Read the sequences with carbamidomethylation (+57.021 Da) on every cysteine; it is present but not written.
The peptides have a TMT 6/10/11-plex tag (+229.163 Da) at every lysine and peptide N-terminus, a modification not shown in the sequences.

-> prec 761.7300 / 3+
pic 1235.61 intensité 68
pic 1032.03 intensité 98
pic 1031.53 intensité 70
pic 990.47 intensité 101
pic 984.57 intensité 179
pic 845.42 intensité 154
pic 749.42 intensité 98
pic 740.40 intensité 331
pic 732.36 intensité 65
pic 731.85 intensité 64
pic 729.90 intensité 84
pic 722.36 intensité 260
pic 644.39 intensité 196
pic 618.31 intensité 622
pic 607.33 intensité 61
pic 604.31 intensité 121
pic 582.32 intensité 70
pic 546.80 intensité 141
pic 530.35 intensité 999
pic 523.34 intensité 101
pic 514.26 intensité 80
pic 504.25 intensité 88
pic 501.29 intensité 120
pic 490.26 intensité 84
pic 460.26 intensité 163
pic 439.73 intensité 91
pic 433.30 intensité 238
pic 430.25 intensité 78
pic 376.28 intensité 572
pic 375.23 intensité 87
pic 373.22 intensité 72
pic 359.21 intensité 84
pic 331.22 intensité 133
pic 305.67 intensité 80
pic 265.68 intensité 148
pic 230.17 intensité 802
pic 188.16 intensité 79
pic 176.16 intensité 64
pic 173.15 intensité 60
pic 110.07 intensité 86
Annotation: 230.17 cleaved tag, 265.68 y(3)^2, 331.22 b(1), 376.28 y(1), 433.30 y(2), 439.73 b(5)^2, 460.26 b(2), 504.25 b(6)^2, 514.26 internal DREI, 530.35 y(3), 607.33 b(3), 618.31 b(8)^2, 644.39 y(4), 722.36 b(4), 740.40 precursor-64^3, 984.57 y(8)-64, 990.47 b(6)-17, 1235.61 b(8)
Leading candidate: TEFDREIDM(+15.99)GSLNPGK
How sure: secure, 99%
Modified residues: oxidation on M9; Chemical formula: C92[13C]8H161N23[15N]2O33S; Monoisotopic mass: 2282.1618 Da; Error: +2.8 ppm; Backbone bonds with an ion: 11 of 15; Organism: Mus musculus; Order not shown by the fragments: I7-D8, M9-L12

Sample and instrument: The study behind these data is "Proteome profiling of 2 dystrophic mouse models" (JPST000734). Sample organism: Mus musculus. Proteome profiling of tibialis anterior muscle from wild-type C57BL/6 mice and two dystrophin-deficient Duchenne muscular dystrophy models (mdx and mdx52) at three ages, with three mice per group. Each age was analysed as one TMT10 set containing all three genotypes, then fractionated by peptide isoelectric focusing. Sample conditions: strain: C57BL/6 background; material: tibialis anterior muscle; health: mixed: healthy and Duchenne muscular dystrophy models; time: 16 weeks of age; multiplexed genotypes: wild type, mdx, mdx52 (3 mice each); fraction: IEF fraction 33. Proteolytic enzyme: trypsin. The mass spectrometer used was Q Exactive, with HCD as the fragmentation method.